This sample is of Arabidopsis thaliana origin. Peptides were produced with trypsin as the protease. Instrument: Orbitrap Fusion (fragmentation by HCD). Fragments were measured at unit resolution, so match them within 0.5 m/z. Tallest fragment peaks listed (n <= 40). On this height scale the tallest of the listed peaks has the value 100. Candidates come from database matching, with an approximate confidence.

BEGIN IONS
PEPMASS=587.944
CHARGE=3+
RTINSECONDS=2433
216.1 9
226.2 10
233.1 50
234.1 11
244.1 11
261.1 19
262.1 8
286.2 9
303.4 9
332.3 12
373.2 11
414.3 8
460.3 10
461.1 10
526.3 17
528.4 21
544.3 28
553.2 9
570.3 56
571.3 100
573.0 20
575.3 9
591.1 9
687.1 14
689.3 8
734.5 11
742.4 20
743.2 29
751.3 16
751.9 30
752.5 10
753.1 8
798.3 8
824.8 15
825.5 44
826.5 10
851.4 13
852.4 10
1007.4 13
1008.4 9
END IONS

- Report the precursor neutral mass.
  Applying (m/z − 1.00728) × 3 yields 1760.810 Da.

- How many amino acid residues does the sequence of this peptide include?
  Length: 15 residues.

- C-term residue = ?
  K (lysine).

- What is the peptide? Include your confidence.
  LFENNHGVEFNEANK (prob. 99%)

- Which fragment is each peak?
  233.1 = a(2); 244.1 = y(2)-NH3 or b(2)-NH3; 261.1 = y(2) or b(2); 332.3 = y(3); 461.1 = y(4); 573.0 = y(10)++; 575.3 = y(5); 687.1 = y(12)++; 742.4 = b(13)-H2O++ or y(13)-H2O++; 751.3 = y(13)++ or b(13)++; 824.8 = y(14)++; 851.4 = y(7); 1007.4 = y(9); 1008.4 = y(9) isotope

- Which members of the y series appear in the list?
  y3, y4, y5, y7, y9, y10, y12 and y14.